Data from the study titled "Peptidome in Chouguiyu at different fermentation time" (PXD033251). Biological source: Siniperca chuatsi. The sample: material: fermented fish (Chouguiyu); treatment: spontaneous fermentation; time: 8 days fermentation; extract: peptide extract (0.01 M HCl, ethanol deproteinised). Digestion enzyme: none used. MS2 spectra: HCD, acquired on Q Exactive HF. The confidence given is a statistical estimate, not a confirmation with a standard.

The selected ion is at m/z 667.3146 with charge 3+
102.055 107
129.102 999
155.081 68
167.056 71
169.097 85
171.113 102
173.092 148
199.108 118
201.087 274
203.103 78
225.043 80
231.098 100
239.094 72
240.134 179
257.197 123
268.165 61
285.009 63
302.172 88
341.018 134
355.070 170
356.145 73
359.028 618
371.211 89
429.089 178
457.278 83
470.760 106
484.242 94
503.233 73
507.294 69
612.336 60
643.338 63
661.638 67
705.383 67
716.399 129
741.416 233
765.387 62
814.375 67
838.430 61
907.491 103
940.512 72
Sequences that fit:
1) RQAEEAEEQANTHMSRL: uncertain
Fragment matches: immonium E 102.055; y5+ 643.338; prec-NH3+++ 661.638; b7+ 814.375